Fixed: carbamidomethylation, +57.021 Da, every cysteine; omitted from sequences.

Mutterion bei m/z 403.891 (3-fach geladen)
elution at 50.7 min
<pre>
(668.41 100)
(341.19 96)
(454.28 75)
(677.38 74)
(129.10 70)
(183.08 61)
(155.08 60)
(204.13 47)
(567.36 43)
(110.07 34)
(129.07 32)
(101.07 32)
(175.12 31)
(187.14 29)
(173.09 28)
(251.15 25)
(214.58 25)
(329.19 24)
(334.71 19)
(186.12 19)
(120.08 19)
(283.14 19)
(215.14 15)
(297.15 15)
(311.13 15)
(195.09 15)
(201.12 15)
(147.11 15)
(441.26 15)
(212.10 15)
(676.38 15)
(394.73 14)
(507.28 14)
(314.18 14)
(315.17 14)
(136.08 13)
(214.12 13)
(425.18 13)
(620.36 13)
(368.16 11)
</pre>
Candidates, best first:
  EAGAGGVTILHGK, tentative
  EAGAGGVTIIHGK, tentative
Leucine and isoleucine cannot be told apart here.
Neutral mass: 1208.651 Da
Fragment matches under the best match:
147.11	y1
204.13	y2
341.19	y3
454.28	y4
567.36	y5
668.41	y6
334.71	y6++
441.26	y9++
129.10	y1-H2O
186.12	y2-H2O
183.08	b2-H2O
311.13	b4-H2O
368.16	b5-H2O
425.18	b6-H2O
173.09	a2
101.07	int(AG-CO)
129.07	int(AG)
187.14	int(TI-CO)
195.09	int(HG)
201.12	int(VT)
214.12	int(GGV)
215.14	int(TI)
251.15	int(LH)
315.17	int(GGVT)
110.07	imm(H)

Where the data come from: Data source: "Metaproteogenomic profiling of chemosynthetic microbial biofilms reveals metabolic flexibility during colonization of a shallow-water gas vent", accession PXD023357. Sample conditions: organism: microbial mat metagenome (Epsilon- and Gammaproteobacteria); material: filamentous microbial biofilm; setting: shallow-water marine gas vent, about 3 m depth; extract: total protein, Laemmli buffer and urea, in-gel trypsin digest; method: label-free nanoLC-MS/MS, C18, Q Exactive HF, data-dependent acquisition. The digesting enzyme was trypsin.